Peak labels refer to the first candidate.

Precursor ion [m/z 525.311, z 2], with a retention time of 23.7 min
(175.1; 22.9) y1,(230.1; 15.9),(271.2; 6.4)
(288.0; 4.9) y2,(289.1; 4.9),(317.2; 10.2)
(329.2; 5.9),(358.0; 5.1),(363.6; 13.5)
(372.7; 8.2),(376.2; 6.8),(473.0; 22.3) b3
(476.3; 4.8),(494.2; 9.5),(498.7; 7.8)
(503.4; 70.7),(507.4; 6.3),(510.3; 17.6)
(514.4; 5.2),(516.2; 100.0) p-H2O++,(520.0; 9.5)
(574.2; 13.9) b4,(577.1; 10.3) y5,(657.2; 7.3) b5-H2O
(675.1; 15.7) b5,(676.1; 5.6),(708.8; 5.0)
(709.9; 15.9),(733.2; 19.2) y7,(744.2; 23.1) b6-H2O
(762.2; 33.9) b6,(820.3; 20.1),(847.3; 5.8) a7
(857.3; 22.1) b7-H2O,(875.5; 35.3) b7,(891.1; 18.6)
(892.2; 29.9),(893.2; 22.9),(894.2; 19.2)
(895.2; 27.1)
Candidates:
- [+229.1629]-SGVTTSLR - 99%
Mods: a TMT 6/10/11-plex tag on the N-terminus
Elemental formula: C41[13C]4H81N12[15N]O15
Calculated mass: 1048.6080 Da
Matched intensity: 47%
Bond coverage: 6 of 7
Neutral mass: 1048.607 Da
Order not shown by the fragments: G2-V3

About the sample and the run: The specimen is from Mus musculus. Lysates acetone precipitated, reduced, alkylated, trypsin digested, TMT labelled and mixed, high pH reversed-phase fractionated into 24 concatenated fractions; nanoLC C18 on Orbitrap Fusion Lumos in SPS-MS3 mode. The protease here was trypsin. Fragmentation method: CID. The fragment scans are low resolution (about ±0.5 m/z).